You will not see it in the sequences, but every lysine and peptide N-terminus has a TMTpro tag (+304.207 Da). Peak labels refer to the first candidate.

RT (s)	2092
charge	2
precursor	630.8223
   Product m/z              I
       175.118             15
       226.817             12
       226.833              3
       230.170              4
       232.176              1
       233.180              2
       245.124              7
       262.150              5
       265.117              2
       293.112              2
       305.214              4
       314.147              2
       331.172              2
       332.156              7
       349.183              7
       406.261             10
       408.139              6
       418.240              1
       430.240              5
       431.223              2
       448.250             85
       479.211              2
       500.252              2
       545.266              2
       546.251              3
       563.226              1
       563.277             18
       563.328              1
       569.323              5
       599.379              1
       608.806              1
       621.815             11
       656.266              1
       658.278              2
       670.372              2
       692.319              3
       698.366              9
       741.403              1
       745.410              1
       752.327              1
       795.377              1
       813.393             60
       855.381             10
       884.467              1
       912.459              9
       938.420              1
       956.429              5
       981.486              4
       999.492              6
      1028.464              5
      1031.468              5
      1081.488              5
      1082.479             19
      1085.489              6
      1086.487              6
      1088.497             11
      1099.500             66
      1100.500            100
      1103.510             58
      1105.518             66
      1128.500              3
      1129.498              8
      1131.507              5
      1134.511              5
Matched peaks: 448.250 -> y4 | 813.393 -> b4 | 563.277 -> y5 | 175.118 -> y1 | 621.815 -> precursor-H2O^2 | 855.381 -> y7 | 406.261 -> b1 | 698.366 -> b3 | 912.459 -> b5 | 349.183 -> y3 | 245.124 -> y2-NH3 | 332.156 -> y3-NH3 | 999.492 -> b6 | 408.139 -> internal-YED | 569.323 -> b2 | 430.240 -> y4-H2O | 262.150 -> y2 | 305.214 -> whole tag | 981.486 -> b6-H2O | 546.251 -> y5-NH3 | 692.319 -> y6 | 545.266 -> y5-H2O | 431.223 -> y4-NH3 | 293.112 -> internal-YE | 331.172 -> y3-H2O | 265.117 -> internal-YE-CO | 670.372 -> a3 | 795.377 -> b4-H2O | 884.467 -> a5
Best match: TYEDVSSR
ID confidence: confident
Also possible: none close
Mods: only the fixed ones; Formula: C47[13C]7H86N12[15N]2O20; Error: -1.4 ppm; Matched intensity: 42%; Cleavages seen: 7 of 7; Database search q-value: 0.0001; Taxon: Bdellovibrio bacteriovorus; Neutral mass: 1259.630 Da; Order taken from the database: none

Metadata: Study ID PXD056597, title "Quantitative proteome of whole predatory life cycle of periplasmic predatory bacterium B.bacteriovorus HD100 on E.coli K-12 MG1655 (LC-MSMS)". Species of origin: Bdellovibrio bacteriovorus HD100. Sample conditions: strain: HD100 and K-12 MG1655; material: cell pellet; genotype: wild type; medium: Ca/HEPES buffer. The enzyme used for digestion was trypsin. Recorded on Orbitrap Fusion Lumos.